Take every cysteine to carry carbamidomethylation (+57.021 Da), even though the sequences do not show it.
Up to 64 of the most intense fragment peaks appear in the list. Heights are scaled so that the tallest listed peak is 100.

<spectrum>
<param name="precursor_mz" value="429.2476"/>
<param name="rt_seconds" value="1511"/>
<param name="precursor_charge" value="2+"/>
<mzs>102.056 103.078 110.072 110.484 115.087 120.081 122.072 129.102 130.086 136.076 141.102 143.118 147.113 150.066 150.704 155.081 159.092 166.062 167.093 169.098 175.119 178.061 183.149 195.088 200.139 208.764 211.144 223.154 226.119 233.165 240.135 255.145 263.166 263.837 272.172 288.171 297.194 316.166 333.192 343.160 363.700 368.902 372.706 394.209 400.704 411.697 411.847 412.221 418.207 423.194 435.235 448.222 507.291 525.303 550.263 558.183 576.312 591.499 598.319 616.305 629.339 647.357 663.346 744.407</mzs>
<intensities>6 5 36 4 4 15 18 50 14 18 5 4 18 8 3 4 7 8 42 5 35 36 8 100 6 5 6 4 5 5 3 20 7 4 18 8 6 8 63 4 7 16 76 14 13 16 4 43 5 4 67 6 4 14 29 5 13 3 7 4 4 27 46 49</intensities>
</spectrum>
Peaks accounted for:
y1-H2O 129.102
y1-NH3 130.086
y1 147.113
imm(W) 159.092
a2 183.149
b2 211.144
PAK internal 297.194
y2-NH3 316.166
y2 333.192
y6-H2O++ 363.700
y6++ 372.706
PAKD internal 412.221
y3 448.222
b5-H2O 507.291
b5 525.303
y4 576.312
y5-H2O 629.339
y5 647.357
y6 744.407
Candidates, best first:
1) LPAKDWK	0.99
Theoretical neutral mass: 856.4807 Da
Mass error: -0.0 ppm
Bond coverage: 6 of 6
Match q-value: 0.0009
From protein: Enhancer of mRNA-decapping protein 4 (EDC4, Q6P2E9)
Position in protein: 904-910
Organism: Homo sapiens

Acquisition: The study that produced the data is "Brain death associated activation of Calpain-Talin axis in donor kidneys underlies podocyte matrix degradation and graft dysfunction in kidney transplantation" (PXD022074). Sample source (organism): Homo sapiens. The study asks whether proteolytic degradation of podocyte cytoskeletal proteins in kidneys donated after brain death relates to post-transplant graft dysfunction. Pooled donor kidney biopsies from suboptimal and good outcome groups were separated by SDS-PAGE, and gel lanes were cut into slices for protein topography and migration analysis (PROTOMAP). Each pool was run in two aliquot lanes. Experimental condition: run type: fraction series; material: kidney cortex biopsy, pooled; fraction: gel slice 06. Peptides were generated by digestion with trypsin. Mass spectrometer: Q Exactive HF.